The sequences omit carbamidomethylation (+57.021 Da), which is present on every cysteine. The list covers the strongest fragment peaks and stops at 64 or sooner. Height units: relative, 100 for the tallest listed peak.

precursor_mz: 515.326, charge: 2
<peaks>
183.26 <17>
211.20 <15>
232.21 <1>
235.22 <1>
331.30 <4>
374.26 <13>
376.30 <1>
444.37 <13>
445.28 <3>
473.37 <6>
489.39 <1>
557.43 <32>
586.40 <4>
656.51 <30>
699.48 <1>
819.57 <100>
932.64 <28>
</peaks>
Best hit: PLYVLIVGR (99%)
Intensity explained: 99% | Backbone bonds with an ion: 7 of 8 | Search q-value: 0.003
What each peak is:
<peaks>
183.26 <17> "a2"
211.20 <15> "b2"
232.21 <1> "y2"
235.22 <1> "none"
331.30 <4> "y3"
374.26 <13> "b3"
376.30 <1> "none"
444.37 <13> "y4"
445.28 <3> "y4 isotope"
473.37 <6> "b4"
489.39 <1> "none"
557.43 <32> "y5"
586.40 <4> "b5"
656.51 <30> "y6"
699.48 <1> "b6"
819.57 <100> "y7"
932.64 <28> "y8"
</peaks>

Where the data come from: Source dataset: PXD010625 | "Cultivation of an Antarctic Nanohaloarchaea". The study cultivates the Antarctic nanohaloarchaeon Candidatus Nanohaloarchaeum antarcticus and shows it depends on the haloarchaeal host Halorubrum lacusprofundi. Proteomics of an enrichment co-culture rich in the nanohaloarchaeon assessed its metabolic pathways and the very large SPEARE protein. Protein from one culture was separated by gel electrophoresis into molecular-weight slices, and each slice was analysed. Cleavage enzyme: trypsin. Mass spectrometer used: Orbitrap Fusion Lumos. Fragment m/z values are accurate only to about 0.5.